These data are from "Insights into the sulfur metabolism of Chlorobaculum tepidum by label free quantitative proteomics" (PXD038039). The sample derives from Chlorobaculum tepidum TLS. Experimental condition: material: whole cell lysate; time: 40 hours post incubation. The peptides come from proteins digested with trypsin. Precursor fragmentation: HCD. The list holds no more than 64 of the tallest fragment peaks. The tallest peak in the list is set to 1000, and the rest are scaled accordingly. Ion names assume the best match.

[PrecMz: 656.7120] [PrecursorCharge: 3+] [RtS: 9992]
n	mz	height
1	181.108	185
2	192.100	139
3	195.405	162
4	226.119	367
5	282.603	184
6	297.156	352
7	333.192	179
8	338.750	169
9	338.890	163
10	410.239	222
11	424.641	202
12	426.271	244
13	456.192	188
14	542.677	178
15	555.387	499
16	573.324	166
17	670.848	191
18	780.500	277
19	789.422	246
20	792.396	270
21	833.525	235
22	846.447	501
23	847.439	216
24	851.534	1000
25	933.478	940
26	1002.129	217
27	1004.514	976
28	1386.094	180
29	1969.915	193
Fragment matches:
y2	333.192
y6	789.422
y7	846.447
y8	933.478
y9	1004.514
b5	555.387
b7	780.500
b8	851.534
b8++	426.271
b8-H2O	833.525
internal-PQ	226.119
internal-PQA	297.156
internal-LPQA	410.239
Best match: IKLSLPQAIASGLNQTWK, fairly confident
Mods: none | Formula: C90H150N24O25 | Calculated mass: 1967.1204 Da | Mass error: -3.2 ppm | Bond coverage: 8 of 17 | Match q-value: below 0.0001 | Protein match: Zinc metalloprotease (CT0124, Q8KG44) | Taxon: Chlorobaculum tepidum | Order taken from the database: I1-L5, P6-Q7, L13-T16, W17-K18